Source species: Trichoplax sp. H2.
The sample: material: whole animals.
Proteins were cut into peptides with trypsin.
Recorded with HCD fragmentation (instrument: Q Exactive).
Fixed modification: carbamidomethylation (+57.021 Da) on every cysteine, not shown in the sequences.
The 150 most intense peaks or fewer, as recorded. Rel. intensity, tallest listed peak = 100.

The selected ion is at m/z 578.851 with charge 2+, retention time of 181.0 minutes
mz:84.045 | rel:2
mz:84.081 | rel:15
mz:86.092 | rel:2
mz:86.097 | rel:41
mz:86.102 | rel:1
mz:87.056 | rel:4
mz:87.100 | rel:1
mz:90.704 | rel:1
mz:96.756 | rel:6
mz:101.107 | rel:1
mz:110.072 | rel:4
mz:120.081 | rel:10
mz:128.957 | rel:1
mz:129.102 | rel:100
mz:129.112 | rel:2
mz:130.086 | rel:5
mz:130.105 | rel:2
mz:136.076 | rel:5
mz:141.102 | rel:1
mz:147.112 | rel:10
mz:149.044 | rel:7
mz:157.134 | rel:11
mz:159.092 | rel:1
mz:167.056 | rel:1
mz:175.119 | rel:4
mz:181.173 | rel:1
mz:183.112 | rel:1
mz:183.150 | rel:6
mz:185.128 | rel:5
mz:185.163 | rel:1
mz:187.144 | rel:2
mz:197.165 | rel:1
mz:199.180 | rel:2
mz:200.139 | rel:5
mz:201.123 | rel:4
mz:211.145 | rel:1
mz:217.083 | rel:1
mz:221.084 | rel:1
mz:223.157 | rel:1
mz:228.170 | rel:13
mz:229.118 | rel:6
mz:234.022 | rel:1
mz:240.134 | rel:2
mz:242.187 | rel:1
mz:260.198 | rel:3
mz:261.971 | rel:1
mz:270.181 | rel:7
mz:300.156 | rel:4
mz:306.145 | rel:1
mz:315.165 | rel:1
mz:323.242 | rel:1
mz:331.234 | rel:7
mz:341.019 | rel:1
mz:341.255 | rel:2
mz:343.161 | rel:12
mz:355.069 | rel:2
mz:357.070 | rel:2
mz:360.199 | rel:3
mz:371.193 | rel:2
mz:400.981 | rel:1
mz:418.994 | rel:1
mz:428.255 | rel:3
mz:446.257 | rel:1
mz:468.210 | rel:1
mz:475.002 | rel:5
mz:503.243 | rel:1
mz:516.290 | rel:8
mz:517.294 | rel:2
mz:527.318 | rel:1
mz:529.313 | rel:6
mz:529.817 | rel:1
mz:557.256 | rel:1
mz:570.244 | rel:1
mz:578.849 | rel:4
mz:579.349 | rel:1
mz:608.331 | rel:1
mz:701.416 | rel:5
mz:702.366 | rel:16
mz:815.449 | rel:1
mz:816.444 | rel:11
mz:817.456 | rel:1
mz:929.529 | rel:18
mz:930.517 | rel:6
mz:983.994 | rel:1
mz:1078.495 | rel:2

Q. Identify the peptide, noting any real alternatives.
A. VKIDALADALK (99%)

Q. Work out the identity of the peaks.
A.
mz,ion
129.102,y1-H2O
86.097,immonium L/I
929.529,y9
84.081,immonium K-NH3
228.170,b2
816.444,y8
147.112,y1
331.234,y3
529.313,y10++
130.086,y1-NH3
701.416,y7
300.156,IDA internal
578.849,prec++
260.198,y2
371.193,DALA internal
341.255,b3
130.105,y1-H2O M+1
446.257,y4
101.107,immonium K
323.242,b3-H2O
87.100,immonium L/I M+1
242.187,y2-H2O
211.145,b2-NH3
527.318,b5
579.349,prec++ M+1
529.817,y10++ M+1

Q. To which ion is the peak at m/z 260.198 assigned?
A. m/z 260.198 is due to y2, that is, the last 2 residues (LK), charge 1+.